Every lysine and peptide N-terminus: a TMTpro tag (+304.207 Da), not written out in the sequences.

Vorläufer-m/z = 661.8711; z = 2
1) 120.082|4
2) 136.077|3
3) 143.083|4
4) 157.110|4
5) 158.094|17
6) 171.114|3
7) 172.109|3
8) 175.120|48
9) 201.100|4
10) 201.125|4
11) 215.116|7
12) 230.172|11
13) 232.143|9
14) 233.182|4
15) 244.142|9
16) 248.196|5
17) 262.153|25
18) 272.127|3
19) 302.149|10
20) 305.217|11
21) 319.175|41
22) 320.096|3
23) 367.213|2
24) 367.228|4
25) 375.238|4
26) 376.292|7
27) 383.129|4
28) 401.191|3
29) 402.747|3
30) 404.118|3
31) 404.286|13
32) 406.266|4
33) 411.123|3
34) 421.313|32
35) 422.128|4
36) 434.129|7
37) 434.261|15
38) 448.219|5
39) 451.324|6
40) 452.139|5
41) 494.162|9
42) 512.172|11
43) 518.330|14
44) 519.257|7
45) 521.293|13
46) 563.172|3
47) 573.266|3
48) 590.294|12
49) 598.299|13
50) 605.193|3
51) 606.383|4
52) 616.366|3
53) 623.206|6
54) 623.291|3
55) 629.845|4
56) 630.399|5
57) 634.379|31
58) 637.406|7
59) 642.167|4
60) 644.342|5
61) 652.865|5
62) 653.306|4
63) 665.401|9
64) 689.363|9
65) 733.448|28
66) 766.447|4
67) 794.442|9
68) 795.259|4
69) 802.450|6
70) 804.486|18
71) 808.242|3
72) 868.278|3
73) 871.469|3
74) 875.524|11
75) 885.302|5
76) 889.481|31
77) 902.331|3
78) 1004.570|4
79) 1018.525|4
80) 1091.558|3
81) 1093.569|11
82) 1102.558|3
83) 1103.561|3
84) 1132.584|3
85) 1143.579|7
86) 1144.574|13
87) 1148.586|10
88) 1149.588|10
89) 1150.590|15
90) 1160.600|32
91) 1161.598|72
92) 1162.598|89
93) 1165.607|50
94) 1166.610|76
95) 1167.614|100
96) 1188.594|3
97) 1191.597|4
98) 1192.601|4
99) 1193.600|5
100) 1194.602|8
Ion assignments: 175.120 [y(1)+], 232.143 [y(2)+], 319.175 [y(3)+], 448.219 [y(4)+], 519.257 [y(5)+], 590.294 [y(6)+], 689.363 [y(7)+], 802.450 [y(8)+], 889.481 [y(9)+], 434.261 [b(1)+], 521.293 [b(2)+], 634.379 [b(3)+], 733.448 [b(4)+], 804.486 [b(5)+], 875.524 [b(6)+], 1004.570 [b(7)+], 157.110 [y(1)-H2O+], 158.094 [y(1)-NH3+], 215.116 [y(2)-NH3+], 302.149 [y(3)-NH3+], 573.266 [y(6)-NH3+], 871.469 [y(9)-H2O+], 616.366 [b(3)-H2O+], 406.266 [a(1)+], 606.383 [a(3)+], 652.865 [prec-H2O++], 272.127 [int(AAE)], 305.217 [cleaved tag]
Likeliest peptide: ESLVAAESGR (0.99)
PTMs: only the fixed ones; Monoisotopic mass: 1321.7162 Da; Matched intensity: 30%; From protein: GATOR2 complex protein WDR24 (Wdr24, Q8CFJ9); Order not shown by the fragments: none

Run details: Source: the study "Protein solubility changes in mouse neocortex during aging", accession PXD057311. Organism of origin: Mus musculus. Sample conditions: run type: fraction series; material: neocortex; fraction: basic pH fraction 42. Proteins were subjected to digestion with trypsin. MS instrument: Orbitrap Exploris 480 | fragmentation: HCD.